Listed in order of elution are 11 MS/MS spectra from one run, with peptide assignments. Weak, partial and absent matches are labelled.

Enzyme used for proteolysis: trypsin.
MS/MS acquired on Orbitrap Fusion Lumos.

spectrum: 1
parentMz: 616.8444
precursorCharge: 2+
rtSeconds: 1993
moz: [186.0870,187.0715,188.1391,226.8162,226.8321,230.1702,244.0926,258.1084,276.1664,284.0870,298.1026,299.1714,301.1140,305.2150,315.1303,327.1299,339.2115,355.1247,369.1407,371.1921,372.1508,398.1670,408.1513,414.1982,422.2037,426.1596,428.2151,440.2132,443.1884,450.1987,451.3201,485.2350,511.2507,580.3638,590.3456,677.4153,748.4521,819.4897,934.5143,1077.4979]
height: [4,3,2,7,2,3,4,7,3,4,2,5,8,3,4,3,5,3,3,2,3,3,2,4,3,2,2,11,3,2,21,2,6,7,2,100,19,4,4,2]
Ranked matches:
1) LGQDAAPEK[+304.2071] - 0.99
Precursor error: +0.8 ppm; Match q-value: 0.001; Order taken from the database: L1-Q3
Assigned peaks:
| m/z | ion |
|---|---|
| 451.3201 | y1 |
| 580.3638 | y2 |
| 677.4153 | y3 |
| 748.4521 | y4 |
| 819.4897 | y5 |
| 934.5143 | y6 |
| 299.1714 | b3 |
| 414.1982 | b4 |
| 485.2350 | b5 |
| 186.0870 | int. GQ |
| 187.0715 | int. DA |
| 244.0926 | int. QD |
| 258.1084 | int. DAA |
| 301.1140 | int. GQD |
| 315.1303 | int. QDA |
| 372.1508 | int. GQDA |
| 305.2150 | intact tag |

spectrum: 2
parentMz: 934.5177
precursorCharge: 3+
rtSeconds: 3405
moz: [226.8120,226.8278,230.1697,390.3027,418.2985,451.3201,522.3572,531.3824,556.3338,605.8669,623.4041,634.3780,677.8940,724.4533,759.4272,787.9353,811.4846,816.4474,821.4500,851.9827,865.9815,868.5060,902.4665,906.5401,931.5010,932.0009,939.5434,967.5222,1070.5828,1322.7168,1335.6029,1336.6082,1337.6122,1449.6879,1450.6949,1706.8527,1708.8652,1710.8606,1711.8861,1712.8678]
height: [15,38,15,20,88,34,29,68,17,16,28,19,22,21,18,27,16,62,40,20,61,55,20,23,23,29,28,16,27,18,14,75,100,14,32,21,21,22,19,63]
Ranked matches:
1) [+304.2071]-DK[+304.2071]ASTVGSYGGVMAGSTTAK[+304.2071] with an M+1 precursor - 0.99
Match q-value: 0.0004; Protein match: D-alanyl-D-alanine carboxypeptidase (Bd3459, Q6MHT0); Order taken from the database: D1-T5
Assigned peaks:
| m/z | ion |
|---|---|
| 451.3201 | y1 |
| 522.3572 | y2 |
| 623.4041 | y3 |
| 724.4533 | y4 |
| 811.4846 | y5 |
| 868.5060 | y6 |
| 939.5434 | y7 |
| 1070.5828 | y8 |
| 556.3338 | b5++ |
| 605.8669 | b6++ |
| 634.3780 | b7++ |
| 677.8940 | b8++ |
| 759.4272 | b9++ |
| 787.9353 | b10++ |
| 816.4474 | b11++ |
| 865.9815 | b12++ |
| 931.5010 | b13++ |
| 932.0009 | b13++ iso1 |

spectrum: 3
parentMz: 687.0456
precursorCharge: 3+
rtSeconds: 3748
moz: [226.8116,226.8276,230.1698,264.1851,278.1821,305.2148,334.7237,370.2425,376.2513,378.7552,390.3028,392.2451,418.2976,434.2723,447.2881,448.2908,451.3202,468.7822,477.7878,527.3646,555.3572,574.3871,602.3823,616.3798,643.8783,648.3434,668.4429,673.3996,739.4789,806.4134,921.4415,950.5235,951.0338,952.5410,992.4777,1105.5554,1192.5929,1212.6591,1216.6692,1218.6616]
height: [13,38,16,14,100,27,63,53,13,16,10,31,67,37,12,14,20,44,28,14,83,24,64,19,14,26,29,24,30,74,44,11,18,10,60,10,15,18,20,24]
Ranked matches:
1) [+304.2071]-LHLAQSLAN[+0.9840]GTPYVNR - 0.99
Precursor error: -1.6 ppm; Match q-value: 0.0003; Order taken from the database: G10-T11, P12-R16
Assigned peaks:
| m/z | ion |
|---|---|
| 648.3434 | y5 |
| 806.4134 | y7 |
| 921.4415 | y8 |
| 992.4777 | y9 |
| 1105.5554 | y10 |
| 1192.5929 | y11 |
| 418.2976 | b1 |
| 555.3572 | b2 |
| 278.1821 | b2++ |
| 668.4429 | b3 |
| 334.7237 | b3++ |
| 739.4789 | b4 |
| 370.2425 | b4++ |
| 434.2723 | b5++ |
| 477.7878 | b6++ |
| 468.7822 | b6-H2O++ |
| 390.3028 | a1 |
| 527.3646 | a2 |
| 305.2148 | intact tag |

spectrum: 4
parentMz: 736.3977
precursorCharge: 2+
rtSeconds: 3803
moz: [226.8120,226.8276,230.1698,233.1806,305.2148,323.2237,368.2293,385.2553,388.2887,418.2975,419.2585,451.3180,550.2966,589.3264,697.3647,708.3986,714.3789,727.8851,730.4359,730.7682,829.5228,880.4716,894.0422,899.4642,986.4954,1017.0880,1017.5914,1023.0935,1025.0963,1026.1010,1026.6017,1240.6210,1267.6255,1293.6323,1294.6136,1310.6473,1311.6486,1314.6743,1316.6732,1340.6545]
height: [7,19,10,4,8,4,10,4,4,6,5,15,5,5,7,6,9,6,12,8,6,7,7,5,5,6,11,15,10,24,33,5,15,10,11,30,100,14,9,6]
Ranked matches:
1) [+304.2071]-NMFTTSTPLR - 0.90
Precursor error: -1.1 ppm; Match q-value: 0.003; Protein match: Two-component response regulator (Bd0233, Q6MR66); Order taken from the database: P8-R10
Assigned peaks:
| m/z | ion |
|---|---|
| 385.2553 | y3 |
| 419.2585 | b1 |
| 550.2966 | b2 |
| 697.3647 | b3 |
| 899.4642 | b5 |
| 986.4954 | b6 |
| 368.2293 | y3-NH3 |
| 727.8851 | precursor-NH3++ |
| 305.2148 | intact tag |

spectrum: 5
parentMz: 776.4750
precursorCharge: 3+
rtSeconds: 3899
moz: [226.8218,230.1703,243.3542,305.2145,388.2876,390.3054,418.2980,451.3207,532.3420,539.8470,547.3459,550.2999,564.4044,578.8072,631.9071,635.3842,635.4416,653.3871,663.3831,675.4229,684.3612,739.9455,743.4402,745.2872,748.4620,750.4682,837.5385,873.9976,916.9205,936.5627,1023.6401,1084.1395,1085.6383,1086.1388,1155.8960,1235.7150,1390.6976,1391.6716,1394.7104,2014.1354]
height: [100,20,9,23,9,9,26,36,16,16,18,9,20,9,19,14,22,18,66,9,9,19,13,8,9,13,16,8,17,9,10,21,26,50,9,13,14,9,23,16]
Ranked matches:
1) [+304.2071]-K[+304.2071]VNQLASEVN[+0.9840]ALK[+304.2071] - 0.90
Precursor error: -0.4 ppm; Protein match: Flagellar motor switch protein FliG C-terminal domain-containing protein (B9G79_14110, A0A1Z3NB04); Order taken from the database: K1-Q4, L5-A6
Assigned peaks:
| m/z | ion |
|---|---|
| 451.3207 | y1 |
| 564.4044 | y2 |
| 635.4416 | y3 |
| 750.4682 | y4 |
| 539.8470 | b4++ |
| 631.9071 | b6++ |
| 675.4229 | b7++ |
| 739.9455 | b8++ |
| 873.9976 | b11-NH3++ |
| 305.2145 | intact tag |

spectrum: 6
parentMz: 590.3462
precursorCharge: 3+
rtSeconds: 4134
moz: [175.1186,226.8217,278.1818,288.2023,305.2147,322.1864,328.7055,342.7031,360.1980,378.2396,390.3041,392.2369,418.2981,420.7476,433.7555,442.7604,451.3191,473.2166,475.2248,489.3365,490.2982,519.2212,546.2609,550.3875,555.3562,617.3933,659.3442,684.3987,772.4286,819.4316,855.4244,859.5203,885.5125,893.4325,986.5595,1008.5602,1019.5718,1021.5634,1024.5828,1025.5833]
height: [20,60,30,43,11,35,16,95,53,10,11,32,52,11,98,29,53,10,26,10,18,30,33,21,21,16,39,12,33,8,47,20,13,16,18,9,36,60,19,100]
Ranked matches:
1) [+304.2071]-IHEVTLILAN[+0.9840]GQR - 0.98
Precursor error: -0.0 ppm; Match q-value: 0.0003; Protein match: Bdellovibrio beta-sandwich domain-containing protein (Bd1045, Q6MP23); Order taken from the database: G11-Q12
Assigned peaks:
| m/z | ion |
|---|---|
| 175.1186 | y1 |
| 360.1980 | y3 |
| 475.2248 | y4 |
| 546.2609 | y5 |
| 659.3442 | y6 |
| 772.4286 | y7 |
| 885.5125 | y8 |
| 986.5595 | y9 |
| 418.2981 | b1 |
| 555.3562 | b2 |
| 278.1818 | b2++ |
| 684.3987 | b3 |
| 342.7031 | b3++ |
| 392.2369 | b4++ |
| 442.7604 | b5++ |
| 433.7555 | b5-H2O++ |
| 490.2982 | b6-H2O++ |
| 390.3041 | a1 |
| 305.2147 | intact tag |

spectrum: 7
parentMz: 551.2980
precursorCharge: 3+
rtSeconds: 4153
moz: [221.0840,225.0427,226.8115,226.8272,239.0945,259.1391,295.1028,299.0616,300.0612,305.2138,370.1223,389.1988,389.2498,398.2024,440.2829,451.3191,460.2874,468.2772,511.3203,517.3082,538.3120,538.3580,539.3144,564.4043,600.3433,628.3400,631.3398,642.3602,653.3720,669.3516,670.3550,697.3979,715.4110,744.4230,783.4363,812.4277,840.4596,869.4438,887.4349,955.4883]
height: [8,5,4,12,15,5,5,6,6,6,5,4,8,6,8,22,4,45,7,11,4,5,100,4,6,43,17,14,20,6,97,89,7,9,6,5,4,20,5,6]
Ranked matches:
1) [+304.2071]-YAMIGDPT[-18.0106]GALTR - 0.90
Precursor error: -0.1 ppm; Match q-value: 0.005; Order taken from the database: L11-R13
Assigned peaks:
| m/z | ion |
|---|---|
| 389.2498 | y3 |
| 460.2874 | y4 |
| 517.3082 | y5 |
| 600.3433 | y6 |
| 697.3979 | y7 |
| 812.4277 | y8 |
| 869.4438 | y9 |
| 468.2772 | b1 |
| 539.3144 | b2 |
| 670.3550 | b3 |
| 783.4363 | b4 |
| 840.4596 | b5 |
| 955.4883 | b6 |
| 259.1391 | y2-NH3 |
| 398.2024 | y8-NH3++ |
| 440.2829 | a1 |
| 511.3203 | a2 |
| 642.3602 | a3 |
| 305.2138 | intact tag |

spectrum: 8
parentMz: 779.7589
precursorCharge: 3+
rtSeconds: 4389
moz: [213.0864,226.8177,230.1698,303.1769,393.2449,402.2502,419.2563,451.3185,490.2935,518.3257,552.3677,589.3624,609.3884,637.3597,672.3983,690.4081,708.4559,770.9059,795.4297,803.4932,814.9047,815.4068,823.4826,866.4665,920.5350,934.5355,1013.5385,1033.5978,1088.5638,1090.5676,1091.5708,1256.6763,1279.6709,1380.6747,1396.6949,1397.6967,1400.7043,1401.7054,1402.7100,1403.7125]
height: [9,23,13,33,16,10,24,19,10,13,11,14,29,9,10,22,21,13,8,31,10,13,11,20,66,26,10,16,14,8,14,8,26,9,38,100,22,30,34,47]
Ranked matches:
1) [+304.2071]-NVATLMVMDHPDVGTK[+304.2071] with an M+1 precursor - 0.99
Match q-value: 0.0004; Protein match: Mannose-1-phosphate guanyltransferase (Bd0153, Q6MRD5); Order taken from the database: M8-D9
Assigned peaks:
| m/z | ion |
|---|---|
| 451.3185 | y1 |
| 552.3677 | y2 |
| 609.3884 | y3 |
| 708.4559 | y4 |
| 823.4826 | y5 |
| 920.5350 | y6 |
| 419.2563 | b1 |
| 518.3257 | b2 |
| 589.3624 | b3 |
| 690.4081 | b4 |
| 803.4932 | b5 |
| 934.5355 | b6 |
| 1033.5978 | b7 |
| 1279.6709 | b9 |
| 814.9047 | b12++ |
| 672.3983 | b4-H2O |
| 213.0864 | int. PD |
| 815.4068 | b12++ iso1 |

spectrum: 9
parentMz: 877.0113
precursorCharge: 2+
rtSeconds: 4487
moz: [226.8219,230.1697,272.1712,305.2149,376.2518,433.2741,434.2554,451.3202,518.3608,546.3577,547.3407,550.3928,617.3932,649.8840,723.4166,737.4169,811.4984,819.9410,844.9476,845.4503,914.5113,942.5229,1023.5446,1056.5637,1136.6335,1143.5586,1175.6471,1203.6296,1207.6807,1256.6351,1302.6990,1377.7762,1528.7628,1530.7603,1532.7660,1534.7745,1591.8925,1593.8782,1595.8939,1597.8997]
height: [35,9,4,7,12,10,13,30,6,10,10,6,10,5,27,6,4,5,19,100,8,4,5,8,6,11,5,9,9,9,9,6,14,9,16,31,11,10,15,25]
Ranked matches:
1) [+304.2071]-AGIALN[-17.0265]DNFVK[+304.2071] - 0.70
2) anything else - 0.30
Assigned peaks:
| m/z | ion |
|---|---|
| 451.3202 | y1 |
| 550.3928 | y2 |
| 811.4984 | y4 |
| 1023.5446 | y6 |
| 1136.6335 | y7 |
| 1207.6807 | y8 |
| 1377.7762 | y10 |
| 376.2518 | b1 |
| 433.2741 | b2 |
| 546.3577 | b3 |
| 617.3932 | b4 |
| 942.5229 | b7 |
| 1056.5637 | b8 |
| 1203.6296 | b9 |
| 1302.6990 | b10 |
| 518.3608 | a3 |
| 1175.6471 | a9 |
| 305.2149 | intact tag |

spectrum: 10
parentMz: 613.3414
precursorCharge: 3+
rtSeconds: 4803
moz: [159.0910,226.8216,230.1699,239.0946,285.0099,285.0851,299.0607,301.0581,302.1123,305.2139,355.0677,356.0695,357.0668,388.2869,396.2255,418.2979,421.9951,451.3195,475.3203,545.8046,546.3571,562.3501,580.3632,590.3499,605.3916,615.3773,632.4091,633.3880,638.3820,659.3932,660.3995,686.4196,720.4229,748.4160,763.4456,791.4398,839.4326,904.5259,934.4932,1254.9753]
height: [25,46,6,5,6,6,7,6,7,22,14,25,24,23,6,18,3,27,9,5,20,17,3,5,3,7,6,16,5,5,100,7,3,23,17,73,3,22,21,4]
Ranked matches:
1) [+304.2071]-IGANMIWDAE[-18.0106]K[+304.2071] - 0.85
2) anything else - 0.15
Precursor error: -1.6 ppm; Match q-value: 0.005; Order taken from the database: none
Assigned peaks:
| m/z | ion |
|---|---|
| 451.3195 | y1 |
| 562.3501 | y2 |
| 633.3880 | y3 |
| 748.4160 | y4 |
| 934.4932 | y5 |
| 418.2979 | b1 |
| 475.3203 | b2 |
| 546.3571 | b3 |
| 660.3995 | b4 |
| 791.4398 | b5 |
| 904.5259 | b6 |
| 615.3773 | y3-H2O |
| 632.4091 | a4 |
| 763.4456 | a5 |
| 302.1123 | int. WD |
| 159.0910 | imm. W |
| 305.2139 | intact tag |

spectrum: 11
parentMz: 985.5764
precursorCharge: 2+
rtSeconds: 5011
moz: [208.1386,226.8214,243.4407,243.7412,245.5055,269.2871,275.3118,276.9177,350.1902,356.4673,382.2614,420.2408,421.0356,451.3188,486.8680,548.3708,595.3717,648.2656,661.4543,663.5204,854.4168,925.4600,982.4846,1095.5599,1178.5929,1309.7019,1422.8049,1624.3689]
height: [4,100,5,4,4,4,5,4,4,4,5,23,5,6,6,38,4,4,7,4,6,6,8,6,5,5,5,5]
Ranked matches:
1) [+304.2071]-N[+0.9840]FESAAGLTIIPK[+304.2071] - 0.99
Precursor error: +0.1 ppm; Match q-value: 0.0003; Protein match: ABC-type Dipeptide transport protein, periplasmic (dppA, Q6MQU9); Order taken from the database: F2-A5, T9-I10
Assigned peaks:
| m/z | ion |
|---|---|
| 451.3188 | y1 |
| 548.3708 | y2 |
| 661.4543 | y3 |
| 420.2408 | b1 |
| 854.4168 | b5 |
| 925.4600 | b6 |
| 982.4846 | b7 |
| 1095.5599 | b8 |
| 1309.7019 | b10 |
| 1178.5929 | b9-H2O |